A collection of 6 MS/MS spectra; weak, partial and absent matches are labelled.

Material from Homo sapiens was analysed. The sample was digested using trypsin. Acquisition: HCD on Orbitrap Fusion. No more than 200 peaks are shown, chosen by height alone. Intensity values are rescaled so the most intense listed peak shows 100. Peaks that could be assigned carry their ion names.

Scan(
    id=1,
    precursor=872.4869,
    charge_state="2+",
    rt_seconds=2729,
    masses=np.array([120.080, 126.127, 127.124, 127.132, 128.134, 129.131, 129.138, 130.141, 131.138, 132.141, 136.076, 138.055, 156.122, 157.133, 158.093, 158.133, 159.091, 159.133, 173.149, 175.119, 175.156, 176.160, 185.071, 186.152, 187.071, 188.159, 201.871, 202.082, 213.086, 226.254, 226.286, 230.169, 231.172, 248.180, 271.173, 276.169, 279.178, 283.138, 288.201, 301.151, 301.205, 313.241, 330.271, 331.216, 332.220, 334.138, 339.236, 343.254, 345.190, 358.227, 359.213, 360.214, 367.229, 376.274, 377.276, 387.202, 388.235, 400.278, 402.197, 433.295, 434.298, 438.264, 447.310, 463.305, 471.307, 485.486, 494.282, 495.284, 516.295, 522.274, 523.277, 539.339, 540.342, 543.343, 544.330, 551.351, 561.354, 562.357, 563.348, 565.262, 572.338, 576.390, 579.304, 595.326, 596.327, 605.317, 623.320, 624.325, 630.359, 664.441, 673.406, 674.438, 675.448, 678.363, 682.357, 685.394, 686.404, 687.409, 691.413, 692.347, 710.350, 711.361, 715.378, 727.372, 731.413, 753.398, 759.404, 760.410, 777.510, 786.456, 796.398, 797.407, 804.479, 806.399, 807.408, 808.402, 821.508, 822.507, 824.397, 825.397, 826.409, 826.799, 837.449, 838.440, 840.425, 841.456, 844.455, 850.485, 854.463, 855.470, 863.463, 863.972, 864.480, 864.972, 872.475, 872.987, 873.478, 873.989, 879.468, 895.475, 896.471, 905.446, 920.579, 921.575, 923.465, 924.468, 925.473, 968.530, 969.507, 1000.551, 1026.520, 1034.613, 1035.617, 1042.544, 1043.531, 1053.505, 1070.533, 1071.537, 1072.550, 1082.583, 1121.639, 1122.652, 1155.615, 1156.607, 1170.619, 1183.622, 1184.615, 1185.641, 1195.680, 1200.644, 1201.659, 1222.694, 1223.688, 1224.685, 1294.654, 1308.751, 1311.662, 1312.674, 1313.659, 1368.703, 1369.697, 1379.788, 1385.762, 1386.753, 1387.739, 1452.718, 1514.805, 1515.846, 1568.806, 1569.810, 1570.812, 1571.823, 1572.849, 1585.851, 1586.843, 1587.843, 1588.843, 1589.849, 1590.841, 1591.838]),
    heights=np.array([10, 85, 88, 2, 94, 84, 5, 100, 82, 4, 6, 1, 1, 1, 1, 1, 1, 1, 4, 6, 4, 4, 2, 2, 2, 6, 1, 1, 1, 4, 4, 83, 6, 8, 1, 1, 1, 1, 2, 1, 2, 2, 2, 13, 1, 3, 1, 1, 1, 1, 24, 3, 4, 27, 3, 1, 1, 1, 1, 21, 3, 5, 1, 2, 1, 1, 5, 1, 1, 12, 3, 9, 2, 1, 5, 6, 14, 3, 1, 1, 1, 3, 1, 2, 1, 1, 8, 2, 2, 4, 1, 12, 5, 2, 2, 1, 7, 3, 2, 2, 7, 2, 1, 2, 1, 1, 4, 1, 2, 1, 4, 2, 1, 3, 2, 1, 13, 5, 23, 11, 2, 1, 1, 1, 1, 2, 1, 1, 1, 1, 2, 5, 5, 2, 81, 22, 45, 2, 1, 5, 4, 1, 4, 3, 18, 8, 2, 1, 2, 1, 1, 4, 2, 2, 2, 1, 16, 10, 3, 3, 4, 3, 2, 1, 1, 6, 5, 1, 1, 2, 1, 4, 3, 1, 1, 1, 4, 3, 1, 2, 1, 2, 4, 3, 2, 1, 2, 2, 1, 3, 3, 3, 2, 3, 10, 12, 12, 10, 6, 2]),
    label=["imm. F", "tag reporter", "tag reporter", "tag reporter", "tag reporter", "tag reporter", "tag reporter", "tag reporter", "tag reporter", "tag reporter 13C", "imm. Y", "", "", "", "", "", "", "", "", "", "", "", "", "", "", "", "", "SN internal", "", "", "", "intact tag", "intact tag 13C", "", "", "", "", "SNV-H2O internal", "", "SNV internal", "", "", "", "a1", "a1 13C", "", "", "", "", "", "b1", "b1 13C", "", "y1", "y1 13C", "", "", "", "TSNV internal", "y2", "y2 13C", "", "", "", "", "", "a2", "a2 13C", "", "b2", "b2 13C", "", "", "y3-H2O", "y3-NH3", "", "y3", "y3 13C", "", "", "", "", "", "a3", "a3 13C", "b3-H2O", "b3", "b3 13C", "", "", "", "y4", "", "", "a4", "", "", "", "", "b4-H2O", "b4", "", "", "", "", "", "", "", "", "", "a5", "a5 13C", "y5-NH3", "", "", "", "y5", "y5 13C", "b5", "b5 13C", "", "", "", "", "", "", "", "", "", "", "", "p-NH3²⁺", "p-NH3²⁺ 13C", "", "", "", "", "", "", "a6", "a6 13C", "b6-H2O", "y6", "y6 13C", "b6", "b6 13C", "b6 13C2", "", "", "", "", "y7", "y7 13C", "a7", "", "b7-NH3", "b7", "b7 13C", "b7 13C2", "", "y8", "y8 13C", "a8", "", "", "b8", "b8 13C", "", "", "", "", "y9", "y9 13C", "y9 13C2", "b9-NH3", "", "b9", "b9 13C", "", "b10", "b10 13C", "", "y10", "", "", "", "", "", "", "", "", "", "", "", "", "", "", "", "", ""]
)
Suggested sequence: [+229.1629]-EYTSNVFLQGK[+229.1629]
Reliability: 0.99
Alternative assignments: none close
Modifications: a TMT 6/10/11-plex tag on the N-terminus and a TMT 6/10/11-plex tag on K11
Share of listed intensity explained: 70%
Backbone bonds with an ion: 10 of 10

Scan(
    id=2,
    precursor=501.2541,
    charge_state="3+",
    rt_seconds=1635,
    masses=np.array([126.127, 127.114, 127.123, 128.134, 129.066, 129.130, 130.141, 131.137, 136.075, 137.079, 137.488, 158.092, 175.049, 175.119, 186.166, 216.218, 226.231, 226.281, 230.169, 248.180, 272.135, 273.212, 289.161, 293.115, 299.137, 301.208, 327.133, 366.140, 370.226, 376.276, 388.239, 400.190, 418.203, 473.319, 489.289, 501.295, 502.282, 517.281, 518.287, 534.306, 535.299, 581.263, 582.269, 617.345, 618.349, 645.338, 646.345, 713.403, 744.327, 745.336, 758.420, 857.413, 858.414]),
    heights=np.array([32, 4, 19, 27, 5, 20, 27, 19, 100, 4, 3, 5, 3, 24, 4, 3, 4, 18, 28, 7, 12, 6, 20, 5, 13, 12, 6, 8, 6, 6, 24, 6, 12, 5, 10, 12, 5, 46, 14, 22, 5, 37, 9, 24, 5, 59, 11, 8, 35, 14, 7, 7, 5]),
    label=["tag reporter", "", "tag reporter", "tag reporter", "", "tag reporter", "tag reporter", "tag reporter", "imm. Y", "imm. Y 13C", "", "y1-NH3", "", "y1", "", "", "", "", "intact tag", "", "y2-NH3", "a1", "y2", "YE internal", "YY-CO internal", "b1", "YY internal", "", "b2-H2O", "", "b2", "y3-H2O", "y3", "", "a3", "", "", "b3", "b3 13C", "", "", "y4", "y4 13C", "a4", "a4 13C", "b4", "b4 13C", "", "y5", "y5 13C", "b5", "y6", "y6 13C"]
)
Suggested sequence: [+229.1629]-ASEQIYYENR
Reliability: 0.99
Alternative assignments: none close
Modifications: a TMT 6/10/11-plex tag on the N-terminus
Share of listed intensity explained: 85%
Backbone bonds with an ion: 9 of 9

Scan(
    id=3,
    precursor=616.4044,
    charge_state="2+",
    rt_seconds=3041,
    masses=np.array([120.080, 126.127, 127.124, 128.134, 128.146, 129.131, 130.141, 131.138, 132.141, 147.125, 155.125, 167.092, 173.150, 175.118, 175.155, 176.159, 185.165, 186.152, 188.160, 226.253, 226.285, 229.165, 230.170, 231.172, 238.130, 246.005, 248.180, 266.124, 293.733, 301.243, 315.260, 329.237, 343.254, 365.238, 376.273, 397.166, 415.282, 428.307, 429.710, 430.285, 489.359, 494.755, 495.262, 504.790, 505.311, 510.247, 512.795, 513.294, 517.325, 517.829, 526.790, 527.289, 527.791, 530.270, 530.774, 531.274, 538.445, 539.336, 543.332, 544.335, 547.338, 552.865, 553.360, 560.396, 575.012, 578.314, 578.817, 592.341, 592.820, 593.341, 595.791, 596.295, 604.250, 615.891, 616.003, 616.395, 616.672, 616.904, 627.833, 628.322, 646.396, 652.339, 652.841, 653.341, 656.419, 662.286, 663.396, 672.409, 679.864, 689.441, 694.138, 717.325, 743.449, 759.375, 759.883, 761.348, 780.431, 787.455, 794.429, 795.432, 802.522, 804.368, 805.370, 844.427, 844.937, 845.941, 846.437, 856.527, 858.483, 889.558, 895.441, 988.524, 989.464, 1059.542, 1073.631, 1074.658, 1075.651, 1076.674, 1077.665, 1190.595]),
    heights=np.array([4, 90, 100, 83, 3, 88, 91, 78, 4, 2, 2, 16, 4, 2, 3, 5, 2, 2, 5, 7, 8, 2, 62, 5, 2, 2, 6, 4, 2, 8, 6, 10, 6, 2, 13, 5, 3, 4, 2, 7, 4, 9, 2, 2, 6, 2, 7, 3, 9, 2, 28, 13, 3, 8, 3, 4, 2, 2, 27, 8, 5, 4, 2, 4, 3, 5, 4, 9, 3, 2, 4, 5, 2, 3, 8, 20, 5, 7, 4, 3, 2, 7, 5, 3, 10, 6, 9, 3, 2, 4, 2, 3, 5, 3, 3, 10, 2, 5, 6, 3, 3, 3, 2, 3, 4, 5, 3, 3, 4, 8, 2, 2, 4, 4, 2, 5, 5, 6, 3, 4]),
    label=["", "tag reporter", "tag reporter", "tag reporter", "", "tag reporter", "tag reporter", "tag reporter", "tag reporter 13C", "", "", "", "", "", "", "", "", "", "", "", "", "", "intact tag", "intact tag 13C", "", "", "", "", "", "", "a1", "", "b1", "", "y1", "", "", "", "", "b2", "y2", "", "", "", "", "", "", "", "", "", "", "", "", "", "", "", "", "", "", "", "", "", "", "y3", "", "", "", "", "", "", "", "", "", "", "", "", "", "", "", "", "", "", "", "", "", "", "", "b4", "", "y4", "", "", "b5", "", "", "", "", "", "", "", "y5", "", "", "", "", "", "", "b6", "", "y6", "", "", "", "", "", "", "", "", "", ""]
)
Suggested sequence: [+229.1629]-LSLEALK[+229.1629]
Reliability: 0.75
Alternative assignments: [+229.1629]-ISLEALK[+229.1629] (0.15)
These differ only by I and L, which have the same mass.

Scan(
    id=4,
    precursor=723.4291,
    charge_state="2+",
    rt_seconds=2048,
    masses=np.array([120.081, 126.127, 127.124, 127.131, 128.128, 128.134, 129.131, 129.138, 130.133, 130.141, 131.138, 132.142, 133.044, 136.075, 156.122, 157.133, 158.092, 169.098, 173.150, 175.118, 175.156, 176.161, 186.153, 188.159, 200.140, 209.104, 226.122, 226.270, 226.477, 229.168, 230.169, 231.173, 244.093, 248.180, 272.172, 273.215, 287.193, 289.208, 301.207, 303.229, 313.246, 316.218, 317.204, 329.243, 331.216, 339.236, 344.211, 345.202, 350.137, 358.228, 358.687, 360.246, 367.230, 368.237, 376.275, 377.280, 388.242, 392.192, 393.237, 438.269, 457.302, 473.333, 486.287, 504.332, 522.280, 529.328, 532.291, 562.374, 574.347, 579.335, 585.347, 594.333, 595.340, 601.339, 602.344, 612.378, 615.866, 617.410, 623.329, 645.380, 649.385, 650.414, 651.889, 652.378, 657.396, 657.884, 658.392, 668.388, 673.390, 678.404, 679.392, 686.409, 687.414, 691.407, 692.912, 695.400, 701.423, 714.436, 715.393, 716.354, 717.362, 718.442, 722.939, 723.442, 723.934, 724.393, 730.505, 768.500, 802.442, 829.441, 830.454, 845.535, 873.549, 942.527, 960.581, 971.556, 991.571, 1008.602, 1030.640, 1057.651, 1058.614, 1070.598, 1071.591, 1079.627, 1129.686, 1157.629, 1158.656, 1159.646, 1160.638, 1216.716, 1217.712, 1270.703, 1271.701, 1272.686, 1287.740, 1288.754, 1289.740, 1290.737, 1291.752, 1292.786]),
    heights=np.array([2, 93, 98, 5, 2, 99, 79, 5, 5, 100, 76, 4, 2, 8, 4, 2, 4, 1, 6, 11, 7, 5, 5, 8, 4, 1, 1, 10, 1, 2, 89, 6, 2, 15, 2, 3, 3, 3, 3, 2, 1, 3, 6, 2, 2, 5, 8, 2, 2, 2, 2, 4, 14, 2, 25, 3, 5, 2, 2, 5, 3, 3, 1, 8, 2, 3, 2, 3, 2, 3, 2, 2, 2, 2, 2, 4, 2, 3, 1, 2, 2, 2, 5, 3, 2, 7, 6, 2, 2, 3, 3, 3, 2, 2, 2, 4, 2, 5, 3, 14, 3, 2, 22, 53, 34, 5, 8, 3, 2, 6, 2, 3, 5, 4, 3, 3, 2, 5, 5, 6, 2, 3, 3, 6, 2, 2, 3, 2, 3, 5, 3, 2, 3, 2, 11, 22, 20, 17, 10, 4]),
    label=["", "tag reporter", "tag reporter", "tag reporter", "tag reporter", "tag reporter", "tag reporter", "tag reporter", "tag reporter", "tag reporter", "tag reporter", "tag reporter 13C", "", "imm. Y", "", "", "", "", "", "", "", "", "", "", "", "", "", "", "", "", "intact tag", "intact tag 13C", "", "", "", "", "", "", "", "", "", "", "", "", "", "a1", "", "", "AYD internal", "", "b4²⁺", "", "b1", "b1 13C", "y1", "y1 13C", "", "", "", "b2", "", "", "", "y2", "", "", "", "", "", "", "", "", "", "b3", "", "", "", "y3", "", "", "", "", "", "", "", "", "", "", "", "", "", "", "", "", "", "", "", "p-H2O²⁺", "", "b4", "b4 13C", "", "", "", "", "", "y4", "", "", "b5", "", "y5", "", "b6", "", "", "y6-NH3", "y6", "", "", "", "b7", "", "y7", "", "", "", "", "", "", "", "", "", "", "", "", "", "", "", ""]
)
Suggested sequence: [+229.1629]-HAYDLIQK[+229.1629]
Reliability: 0.99
Alternative assignments: none close
Modifications: a TMT 6/10/11-plex tag on the N-terminus and a TMT 6/10/11-plex tag on K8
Share of listed intensity explained: 61%
Backbone bonds with an ion: 7 of 7

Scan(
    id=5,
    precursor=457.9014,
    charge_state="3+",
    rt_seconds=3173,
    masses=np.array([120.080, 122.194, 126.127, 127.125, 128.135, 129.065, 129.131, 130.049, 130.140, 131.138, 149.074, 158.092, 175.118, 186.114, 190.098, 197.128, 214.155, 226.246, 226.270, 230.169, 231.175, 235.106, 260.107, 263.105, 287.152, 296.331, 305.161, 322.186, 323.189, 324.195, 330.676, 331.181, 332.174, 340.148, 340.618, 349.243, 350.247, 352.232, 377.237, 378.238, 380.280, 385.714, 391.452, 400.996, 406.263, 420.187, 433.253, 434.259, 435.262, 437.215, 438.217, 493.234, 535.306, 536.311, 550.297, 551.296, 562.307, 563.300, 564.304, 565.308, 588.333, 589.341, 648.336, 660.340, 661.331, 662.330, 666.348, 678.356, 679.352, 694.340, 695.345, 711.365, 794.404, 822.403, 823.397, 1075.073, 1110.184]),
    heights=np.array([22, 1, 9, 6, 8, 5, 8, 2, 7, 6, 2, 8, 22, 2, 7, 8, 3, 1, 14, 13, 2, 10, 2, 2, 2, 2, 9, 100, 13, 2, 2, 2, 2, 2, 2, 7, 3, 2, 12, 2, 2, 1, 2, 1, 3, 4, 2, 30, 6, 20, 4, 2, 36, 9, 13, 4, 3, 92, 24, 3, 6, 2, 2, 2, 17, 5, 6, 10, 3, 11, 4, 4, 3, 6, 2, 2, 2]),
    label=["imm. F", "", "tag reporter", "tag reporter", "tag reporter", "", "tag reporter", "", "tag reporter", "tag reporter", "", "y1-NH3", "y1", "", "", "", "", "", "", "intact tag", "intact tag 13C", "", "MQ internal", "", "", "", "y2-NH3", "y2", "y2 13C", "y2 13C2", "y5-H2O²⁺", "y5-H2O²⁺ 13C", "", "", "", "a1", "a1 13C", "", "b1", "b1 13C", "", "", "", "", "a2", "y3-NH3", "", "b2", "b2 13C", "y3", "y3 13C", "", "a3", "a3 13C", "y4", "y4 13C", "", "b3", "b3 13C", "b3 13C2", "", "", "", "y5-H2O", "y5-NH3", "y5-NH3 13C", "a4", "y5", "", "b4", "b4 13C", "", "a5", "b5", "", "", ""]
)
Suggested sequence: [+229.1629]-FGEMQLDFR
Reliability: 0.99
Alternative assignments: none close
Modifications: a TMT 6/10/11-plex tag on the N-terminus
Share of listed intensity explained: 85%
Backbone bonds with an ion: 8 of 8

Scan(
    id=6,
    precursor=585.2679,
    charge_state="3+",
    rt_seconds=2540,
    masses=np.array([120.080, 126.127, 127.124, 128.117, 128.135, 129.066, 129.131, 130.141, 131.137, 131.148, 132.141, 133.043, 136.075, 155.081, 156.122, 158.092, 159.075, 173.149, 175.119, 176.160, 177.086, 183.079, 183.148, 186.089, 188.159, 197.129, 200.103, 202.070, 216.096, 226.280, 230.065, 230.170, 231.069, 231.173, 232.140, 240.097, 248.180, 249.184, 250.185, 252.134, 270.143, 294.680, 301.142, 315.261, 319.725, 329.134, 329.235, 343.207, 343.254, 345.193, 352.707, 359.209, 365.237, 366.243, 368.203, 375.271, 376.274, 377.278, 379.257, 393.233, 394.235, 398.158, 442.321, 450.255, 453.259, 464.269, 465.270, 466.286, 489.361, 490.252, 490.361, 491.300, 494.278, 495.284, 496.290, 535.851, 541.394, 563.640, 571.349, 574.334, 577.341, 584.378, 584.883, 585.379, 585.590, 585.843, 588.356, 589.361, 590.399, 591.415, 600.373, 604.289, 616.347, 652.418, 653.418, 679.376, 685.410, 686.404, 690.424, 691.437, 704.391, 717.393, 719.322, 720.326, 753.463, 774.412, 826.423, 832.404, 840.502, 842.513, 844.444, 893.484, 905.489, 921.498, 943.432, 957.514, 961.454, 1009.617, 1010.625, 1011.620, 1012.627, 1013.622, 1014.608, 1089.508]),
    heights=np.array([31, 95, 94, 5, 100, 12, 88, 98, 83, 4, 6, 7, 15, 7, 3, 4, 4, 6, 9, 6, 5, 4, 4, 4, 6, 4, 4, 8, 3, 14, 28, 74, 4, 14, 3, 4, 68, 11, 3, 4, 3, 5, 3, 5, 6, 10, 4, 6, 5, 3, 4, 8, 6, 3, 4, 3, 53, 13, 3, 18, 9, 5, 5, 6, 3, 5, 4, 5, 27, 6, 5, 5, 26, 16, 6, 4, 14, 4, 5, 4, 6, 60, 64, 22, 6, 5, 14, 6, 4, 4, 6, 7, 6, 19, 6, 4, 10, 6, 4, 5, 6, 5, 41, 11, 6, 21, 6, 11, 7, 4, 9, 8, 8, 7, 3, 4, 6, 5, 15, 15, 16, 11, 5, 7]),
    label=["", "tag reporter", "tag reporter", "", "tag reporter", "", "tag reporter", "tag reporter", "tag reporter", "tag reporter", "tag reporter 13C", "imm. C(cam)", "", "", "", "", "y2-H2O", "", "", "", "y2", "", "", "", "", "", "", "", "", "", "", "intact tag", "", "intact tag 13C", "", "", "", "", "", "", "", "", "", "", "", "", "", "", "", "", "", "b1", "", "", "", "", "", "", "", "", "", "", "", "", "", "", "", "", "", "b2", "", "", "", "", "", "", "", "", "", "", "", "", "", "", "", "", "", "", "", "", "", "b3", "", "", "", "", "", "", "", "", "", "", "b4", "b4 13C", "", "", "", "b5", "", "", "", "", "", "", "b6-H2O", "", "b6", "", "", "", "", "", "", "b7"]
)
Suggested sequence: [+229.1629]-EMNDIEQIC[+57.0215]SQAS
Reliability: 0.90
Alternative assignments: none close
Modifications: a TMT 6/10/11-plex tag on the N-terminus and carbamidomethylation on C9
Share of listed intensity explained: 44%
Backbone bonds with an ion: 8 of 12